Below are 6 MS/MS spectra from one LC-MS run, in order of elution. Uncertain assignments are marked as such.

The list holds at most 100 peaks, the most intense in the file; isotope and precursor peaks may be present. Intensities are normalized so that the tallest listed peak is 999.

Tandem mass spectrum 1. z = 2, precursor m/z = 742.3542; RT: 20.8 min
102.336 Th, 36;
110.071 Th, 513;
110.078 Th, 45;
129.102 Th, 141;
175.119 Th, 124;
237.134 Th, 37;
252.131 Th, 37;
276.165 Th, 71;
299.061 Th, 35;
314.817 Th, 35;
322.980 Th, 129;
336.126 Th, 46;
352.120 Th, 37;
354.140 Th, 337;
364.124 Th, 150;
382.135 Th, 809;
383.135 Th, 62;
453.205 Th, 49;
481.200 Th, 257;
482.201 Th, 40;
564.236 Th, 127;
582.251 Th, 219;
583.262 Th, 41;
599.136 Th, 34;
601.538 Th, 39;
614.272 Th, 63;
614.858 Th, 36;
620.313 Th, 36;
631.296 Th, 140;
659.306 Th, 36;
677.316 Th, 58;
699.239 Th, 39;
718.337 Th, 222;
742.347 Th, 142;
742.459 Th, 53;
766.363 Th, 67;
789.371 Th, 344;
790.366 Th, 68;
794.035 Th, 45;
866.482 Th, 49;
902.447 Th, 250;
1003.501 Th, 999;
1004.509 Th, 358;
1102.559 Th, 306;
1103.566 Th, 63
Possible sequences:
#1 (fo)-ESHVTLASPEETR	85%
#2 ES(fo)HVTLASPEETR	5%
The fragments leave the site open.
Theoretical neutral mass: 1482.6951 Da
Precursor mass error: -0.8 ppm
Intensity explained: 86%
Order not shown by the fragments: E1-S2, P9-E11
Explained peaks, assuming the first: 175.12 y1, 276.17 y2, 631.30 y5, 718.34 y6, 789.37 y7, 902.45 y8, 1003.50 y9, 1102.56 y10, 620.31 y11^2+, 382.14 b3, 481.20 b4, 582.25 b5, 766.36 b7, 614.27 y5-NH3, 364.12 b3-H2O, 564.24 b5-H2O, 677.32 b6-H2O, 354.14 a3, 453.21 a4, 742.35 prec^2+, 237.13 int HV, 110.07 Imm-H, 383.14 b3 isotope, 482.20 b4 isotope, 1004.51 y9 isotope, 1103.57 y10 isotope

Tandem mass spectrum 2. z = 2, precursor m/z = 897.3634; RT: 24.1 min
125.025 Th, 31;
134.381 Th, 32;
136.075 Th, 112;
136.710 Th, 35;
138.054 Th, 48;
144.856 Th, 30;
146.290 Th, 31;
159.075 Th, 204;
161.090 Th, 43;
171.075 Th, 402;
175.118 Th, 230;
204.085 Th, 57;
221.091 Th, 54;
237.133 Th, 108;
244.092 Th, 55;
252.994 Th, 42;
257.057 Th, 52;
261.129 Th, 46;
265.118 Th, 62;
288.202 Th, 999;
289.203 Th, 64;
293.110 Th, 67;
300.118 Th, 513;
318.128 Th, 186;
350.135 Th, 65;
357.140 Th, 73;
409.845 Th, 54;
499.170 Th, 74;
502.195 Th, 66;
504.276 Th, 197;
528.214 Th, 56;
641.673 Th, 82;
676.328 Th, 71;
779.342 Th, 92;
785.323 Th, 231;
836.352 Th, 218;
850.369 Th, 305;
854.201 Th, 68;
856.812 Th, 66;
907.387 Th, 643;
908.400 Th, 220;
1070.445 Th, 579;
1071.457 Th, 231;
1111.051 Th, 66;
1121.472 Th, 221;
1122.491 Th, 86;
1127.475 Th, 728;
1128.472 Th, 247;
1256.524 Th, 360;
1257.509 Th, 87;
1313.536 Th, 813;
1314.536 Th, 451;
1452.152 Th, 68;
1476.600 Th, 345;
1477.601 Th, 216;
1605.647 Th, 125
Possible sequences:
#1 STEYGEGYAC(cam)D(cam)TDLR	90%
Theoretical neutral mass: 1792.7210 Da
Precursor mass error: -4.9 ppm
Intensity explained: 75%
Order not shown by the fragments: S1-T2, T12-D13
Explained peaks: 175.12 y1, 288.20 y2, 504.28 y4, 676.33 y5, 836.35 y6, 907.39 y7, 1070.45 y8, 1127.48 y9, 1256.52 y10, 1313.54 y11, 1476.60 y12, 1605.65 y13, 318.13 b3, 171.08 b2-H2O, 300.12 b3-H2O, 161.09 a2, 221.09 int YG, 244.09 int GEG, 265.12 int EY-CO, 293.11 int EY, 350.14 int EYG, 136.08 Imm-Y, 289.20 y2 isotope, 1071.46 y8 isotope, 1128.47 y9 isotope, 1314.54 y11 isotope, 1477.60 y12 isotope

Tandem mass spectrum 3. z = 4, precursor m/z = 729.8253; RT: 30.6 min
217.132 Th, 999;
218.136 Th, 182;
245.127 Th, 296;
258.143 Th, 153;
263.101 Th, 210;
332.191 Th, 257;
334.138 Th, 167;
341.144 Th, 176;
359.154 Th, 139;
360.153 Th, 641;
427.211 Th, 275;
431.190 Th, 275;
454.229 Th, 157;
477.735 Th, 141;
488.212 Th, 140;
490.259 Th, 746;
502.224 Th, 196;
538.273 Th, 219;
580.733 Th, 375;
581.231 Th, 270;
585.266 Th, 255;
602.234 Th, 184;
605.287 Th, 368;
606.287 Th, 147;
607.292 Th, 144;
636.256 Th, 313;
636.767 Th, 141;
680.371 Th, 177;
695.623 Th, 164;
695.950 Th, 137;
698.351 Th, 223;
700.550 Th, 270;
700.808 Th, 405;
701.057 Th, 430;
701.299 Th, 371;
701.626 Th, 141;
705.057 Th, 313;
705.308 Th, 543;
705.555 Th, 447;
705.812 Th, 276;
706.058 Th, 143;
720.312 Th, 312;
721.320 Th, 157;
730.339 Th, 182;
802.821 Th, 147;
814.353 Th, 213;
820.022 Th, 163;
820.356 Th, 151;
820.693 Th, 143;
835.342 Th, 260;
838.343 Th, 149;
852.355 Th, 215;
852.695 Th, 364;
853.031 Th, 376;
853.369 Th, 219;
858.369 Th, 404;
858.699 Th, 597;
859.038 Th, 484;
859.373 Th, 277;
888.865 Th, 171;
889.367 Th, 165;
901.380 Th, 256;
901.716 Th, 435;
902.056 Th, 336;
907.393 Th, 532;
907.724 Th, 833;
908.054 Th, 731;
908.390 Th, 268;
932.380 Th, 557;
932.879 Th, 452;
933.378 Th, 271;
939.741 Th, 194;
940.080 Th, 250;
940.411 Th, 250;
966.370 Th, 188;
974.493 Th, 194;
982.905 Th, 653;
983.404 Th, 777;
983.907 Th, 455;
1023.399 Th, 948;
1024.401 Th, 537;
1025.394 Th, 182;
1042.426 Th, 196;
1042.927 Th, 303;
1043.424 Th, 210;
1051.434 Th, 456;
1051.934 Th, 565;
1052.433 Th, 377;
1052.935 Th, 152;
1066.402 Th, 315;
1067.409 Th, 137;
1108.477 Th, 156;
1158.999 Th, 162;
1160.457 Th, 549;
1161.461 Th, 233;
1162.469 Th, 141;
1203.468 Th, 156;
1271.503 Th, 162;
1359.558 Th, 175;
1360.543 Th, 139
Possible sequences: unidentified

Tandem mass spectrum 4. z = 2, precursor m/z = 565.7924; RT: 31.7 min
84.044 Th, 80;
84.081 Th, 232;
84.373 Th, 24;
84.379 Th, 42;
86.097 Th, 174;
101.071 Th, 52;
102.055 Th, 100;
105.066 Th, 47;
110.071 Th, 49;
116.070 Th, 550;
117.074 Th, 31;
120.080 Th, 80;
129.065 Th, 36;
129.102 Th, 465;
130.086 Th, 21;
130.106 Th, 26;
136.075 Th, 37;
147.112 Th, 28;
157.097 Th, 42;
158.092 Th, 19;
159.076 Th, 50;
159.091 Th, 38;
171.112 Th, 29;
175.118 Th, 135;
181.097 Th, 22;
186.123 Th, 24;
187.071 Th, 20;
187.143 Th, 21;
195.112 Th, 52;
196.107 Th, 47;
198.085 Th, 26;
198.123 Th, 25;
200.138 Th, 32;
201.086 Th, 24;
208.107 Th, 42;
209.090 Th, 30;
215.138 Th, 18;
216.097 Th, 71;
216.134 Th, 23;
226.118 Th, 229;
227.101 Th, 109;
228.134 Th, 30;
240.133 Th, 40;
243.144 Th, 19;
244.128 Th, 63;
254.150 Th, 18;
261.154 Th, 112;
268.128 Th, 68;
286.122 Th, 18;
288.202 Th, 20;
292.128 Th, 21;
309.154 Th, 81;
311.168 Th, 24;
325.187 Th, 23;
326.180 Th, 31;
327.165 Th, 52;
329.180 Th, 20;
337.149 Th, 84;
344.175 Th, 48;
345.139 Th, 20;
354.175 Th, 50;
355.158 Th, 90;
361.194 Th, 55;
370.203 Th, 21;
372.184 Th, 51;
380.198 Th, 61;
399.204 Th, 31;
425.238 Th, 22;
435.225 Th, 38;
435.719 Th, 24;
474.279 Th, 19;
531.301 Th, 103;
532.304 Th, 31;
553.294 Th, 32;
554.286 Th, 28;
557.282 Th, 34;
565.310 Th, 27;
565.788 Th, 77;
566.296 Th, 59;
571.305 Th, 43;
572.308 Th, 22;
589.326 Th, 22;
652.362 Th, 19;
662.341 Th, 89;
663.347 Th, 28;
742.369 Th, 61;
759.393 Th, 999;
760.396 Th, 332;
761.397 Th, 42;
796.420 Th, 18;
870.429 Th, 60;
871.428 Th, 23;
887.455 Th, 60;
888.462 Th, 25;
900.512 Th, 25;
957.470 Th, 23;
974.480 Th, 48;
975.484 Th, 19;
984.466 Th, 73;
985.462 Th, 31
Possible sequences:
#1 (fo)-KSQPMGLWR	75%
#2 K(fo)SQPMGLWR	10%
#3 KS(fo)QPMGLWR	5%
The fragments leave the site open.
Explained peaks, assuming the first: 175.12 y1, 361.19 y2, 474.28 y3, 531.30 y4, 662.34 y5, 759.39 y6, 380.20 y6^2+, 887.46 y7, 974.48 y8, 157.10 b1, 244.13 b2, 372.18 b3, 158.09 y1-NH3, 742.37 y6-NH3, 870.43 y7-NH3, 435.72 y7-NH3^2+, 226.12 b2-H2O, 227.10 b2-NH3, 354.18 b3-H2O, 355.16 b3-NH3, 292.13 b5-NH3^2+, 129.10 a1, 216.13 a2, 557.28 prec-NH3^2+, 565.79 prec^2+, 171.11 int GL, 198.09 int SQ-H2O, 216.10 int SQ, 286.12 int PMG, 399.20 int PMGL, 84.04 Imm-Q-NH3, 84.08 Imm-K-NH3, 86.10 Imm-L/I, 101.07 Imm-Q, 159.09 Imm-W, 130.11 a1 isotope, 532.30 y4 isotope, 663.35 y5 isotope, 760.40 y6 isotope, 761.40 y6 2nd isotope, 871.43 y7-NH3 isotope, 888.46 y7 isotope, 975.48 y8 isotope

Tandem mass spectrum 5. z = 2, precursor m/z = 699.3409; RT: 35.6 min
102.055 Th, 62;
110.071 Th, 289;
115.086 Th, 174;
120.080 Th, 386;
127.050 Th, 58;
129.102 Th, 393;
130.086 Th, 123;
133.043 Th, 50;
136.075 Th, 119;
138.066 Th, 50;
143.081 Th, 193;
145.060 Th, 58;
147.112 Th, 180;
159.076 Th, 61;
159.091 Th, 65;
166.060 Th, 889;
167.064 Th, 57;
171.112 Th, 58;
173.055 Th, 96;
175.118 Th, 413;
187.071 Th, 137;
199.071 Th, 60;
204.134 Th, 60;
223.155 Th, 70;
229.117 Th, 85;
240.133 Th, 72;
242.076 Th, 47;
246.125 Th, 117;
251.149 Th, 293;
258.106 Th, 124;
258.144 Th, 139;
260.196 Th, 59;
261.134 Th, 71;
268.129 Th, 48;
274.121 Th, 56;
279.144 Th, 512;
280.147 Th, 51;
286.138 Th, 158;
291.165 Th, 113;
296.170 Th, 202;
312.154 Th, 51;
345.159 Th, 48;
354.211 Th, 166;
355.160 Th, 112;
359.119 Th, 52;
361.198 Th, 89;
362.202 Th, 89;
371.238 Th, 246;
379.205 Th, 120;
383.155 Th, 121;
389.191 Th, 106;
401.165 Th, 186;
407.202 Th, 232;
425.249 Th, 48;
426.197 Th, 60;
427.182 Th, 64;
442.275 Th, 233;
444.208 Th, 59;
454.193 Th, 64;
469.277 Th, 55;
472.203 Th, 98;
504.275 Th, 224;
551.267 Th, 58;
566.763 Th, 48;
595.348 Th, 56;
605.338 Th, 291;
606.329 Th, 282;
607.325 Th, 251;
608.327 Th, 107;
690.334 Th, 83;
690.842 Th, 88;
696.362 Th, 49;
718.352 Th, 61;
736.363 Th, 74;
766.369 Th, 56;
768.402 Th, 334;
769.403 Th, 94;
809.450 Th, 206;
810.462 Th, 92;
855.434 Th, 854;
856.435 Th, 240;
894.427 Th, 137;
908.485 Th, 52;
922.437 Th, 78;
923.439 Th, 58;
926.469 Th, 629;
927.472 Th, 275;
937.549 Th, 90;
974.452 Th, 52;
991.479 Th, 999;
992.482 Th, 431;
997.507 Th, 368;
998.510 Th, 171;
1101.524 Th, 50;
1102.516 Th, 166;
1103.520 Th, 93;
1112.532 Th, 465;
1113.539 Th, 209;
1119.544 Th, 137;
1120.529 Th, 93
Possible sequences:
#1 (fo)-HIQPGAFDTLDR	85%
Theoretical neutral mass: 1396.6735 Da
Precursor mass error: -4.5 ppm
Intensity explained: 36%
Order not shown by the fragments: G5-A6, F7-D8, T9-D11
Explained peaks: 175.12 y1, 504.28 y4, 766.37 y6, 894.43 y8, 991.48 y9, 1119.54 y10, 166.06 b1, 279.14 b2, 407.20 b3, 974.45 y9-NH3, 1101.52 y10-H2O, 1102.52 y10-NH3, 551.27 y10-H2O^2+, 261.13 b2-H2O, 389.19 b3-H2O, 138.07 a1, 251.15 a2, 379.21 a3, 690.33 prec-H2O^2+, 110.07 Imm-H, 120.08 Imm-F, 167.06 b1 isotope, 280.15 b2 isotope, 992.48 y9 isotope, 1103.52 y10-NH3 isotope

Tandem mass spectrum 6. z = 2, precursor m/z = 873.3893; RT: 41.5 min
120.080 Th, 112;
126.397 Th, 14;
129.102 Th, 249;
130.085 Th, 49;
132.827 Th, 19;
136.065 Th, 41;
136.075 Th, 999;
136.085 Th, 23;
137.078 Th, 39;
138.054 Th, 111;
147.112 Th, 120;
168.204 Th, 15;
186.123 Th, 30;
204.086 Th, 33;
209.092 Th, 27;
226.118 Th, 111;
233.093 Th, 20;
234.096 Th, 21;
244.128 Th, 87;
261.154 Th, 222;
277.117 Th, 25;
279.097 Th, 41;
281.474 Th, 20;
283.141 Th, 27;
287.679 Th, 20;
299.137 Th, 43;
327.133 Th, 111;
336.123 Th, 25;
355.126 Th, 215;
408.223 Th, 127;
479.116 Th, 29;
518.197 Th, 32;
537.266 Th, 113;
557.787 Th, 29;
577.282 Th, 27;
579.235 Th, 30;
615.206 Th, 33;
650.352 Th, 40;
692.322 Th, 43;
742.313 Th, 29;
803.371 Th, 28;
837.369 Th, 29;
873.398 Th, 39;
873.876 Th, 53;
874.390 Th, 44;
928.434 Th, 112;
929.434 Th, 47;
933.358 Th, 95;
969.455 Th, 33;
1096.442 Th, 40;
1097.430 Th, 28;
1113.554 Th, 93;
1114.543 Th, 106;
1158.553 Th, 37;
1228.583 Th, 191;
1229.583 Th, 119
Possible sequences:
#1 (fo)-YYYDGKDYIEFNK	85%
Theoretical neutral mass: 1744.7621 Da
Precursor mass error: +1.1 ppm
Intensity explained: 74%
Order not shown by the fragments: Y1-Y2, G5-K6
Explained peaks: 147.11 y1, 261.15 y2, 408.22 y3, 537.27 y4, 650.35 y5, 928.43 y7, 1113.55 y9, 1228.58 y10, 355.13 b2, 518.20 b3, 933.36 b7, 1096.44 b8, 129.10 y1-H2O, 130.09 y1-NH3, 244.13 y2-NH3, 615.21 b4-H2O, 327.13 a2, 186.12 int GK, 277.12 int EF, 279.10 int YD, 120.08 Imm-F, 136.08 Imm-Y, 137.08 Imm-Y isotope, 929.43 y7 isotope, 1229.58 y10 isotope

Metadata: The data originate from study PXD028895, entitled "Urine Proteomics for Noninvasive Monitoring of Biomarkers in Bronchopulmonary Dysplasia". The sample material stems from Homo sapiens. Recorded for this sample: material: urine; time: within 72 hours of birth; extract: MStern Blotting tryptic digest. Proteins were cut into peptides with trypsin. Fragmentation by HCD; spectra measured on Q Exactive.